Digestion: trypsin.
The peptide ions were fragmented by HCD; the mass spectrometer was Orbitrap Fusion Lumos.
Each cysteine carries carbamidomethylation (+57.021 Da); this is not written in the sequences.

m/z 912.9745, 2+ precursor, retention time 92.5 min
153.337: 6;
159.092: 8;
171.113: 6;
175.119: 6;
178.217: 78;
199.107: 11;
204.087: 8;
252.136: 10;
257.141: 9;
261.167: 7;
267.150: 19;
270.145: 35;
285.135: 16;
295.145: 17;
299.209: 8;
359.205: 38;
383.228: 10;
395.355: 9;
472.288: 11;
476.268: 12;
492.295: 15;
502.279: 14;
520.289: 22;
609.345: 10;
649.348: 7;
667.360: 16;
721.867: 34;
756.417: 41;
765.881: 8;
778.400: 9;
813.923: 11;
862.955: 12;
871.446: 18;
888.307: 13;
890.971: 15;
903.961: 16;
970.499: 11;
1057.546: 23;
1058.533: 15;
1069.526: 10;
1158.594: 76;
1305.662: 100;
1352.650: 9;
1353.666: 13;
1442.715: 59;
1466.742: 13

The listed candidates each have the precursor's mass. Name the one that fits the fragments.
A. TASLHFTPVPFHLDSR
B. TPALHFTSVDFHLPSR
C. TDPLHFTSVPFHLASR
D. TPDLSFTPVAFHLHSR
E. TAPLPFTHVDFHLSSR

B fits best.

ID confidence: 99%
Fragment ions: {"171.113": "a2", "175.119": "y1", "199.107": "b2", "252.136": "b3-H2O", "257.141": "int HF-CO", "270.145": "b3", "285.135": "int HF", "359.205": "y3", "383.228": "b4", "472.288": "y4", "492.295": "a5", "502.279": "b5-H2O", "520.289": "b5", "609.345": "y5", "649.348": "b6-H2O", "667.360": "b6", "721.867": "y12++", "756.417": "y6", "778.400": "y13++", "813.923": "y14++", "871.446": "y7", "903.961": "prec-H2O++", "970.499": "y8", "1057.546": "y9", "1069.526": "b10", "1158.594": "y10", "1305.662": "y11", "1353.666": "b12", "1442.715": "y12", "1466.742": "b13"}